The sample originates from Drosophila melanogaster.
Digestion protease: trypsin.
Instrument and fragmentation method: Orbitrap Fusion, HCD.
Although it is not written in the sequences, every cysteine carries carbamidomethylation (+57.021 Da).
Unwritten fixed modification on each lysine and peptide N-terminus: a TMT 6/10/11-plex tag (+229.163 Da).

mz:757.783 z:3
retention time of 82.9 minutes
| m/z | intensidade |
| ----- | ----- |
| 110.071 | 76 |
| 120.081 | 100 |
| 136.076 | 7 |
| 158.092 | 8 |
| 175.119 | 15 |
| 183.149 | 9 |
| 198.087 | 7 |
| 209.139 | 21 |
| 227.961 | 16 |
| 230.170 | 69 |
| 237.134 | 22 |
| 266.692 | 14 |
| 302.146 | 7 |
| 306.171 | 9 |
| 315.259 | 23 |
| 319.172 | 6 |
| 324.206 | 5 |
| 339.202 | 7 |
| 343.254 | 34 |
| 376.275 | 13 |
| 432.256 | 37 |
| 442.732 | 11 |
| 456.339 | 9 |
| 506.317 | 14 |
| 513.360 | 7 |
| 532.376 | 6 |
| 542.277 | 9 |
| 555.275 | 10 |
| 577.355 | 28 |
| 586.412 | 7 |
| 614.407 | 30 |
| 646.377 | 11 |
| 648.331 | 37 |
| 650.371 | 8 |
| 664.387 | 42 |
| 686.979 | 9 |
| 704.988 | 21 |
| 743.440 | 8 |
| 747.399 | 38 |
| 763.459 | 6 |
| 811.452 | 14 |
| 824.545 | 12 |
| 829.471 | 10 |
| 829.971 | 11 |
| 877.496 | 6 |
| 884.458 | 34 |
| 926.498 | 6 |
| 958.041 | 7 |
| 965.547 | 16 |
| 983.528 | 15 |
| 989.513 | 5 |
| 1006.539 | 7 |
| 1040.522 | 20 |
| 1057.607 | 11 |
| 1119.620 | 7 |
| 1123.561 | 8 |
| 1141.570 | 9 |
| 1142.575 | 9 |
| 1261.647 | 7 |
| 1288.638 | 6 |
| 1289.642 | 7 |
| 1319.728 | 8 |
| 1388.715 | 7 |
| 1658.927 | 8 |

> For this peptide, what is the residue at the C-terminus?
Lysine, symbol K.

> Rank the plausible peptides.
{"ILGTPIQSIIETEDRK": "confident"}

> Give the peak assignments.
230.17 tag ion, 343.25 b(1), 614.41 b(4), 315.26 a(1), 266.69 y(2)^2, 376.28 y(1), 824.55 b(6), 829.97 y(12)^2+i, 829.47 y(12)^2, 456.34 b(2), 1319.73 y(9), 513.36 b(3), 1119.62 y(7), 586.41 a(4), 1006.54 y(6), 877.50 y(5), 532.38 y(2), 989.51 y(6)-17, 324.21 y(3)^2

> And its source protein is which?
Multifunctional protein r (r, P05990), residues 511 to 526.

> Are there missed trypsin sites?
1, located after R15.

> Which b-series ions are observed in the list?
b1, b2, b3, b4 and b6.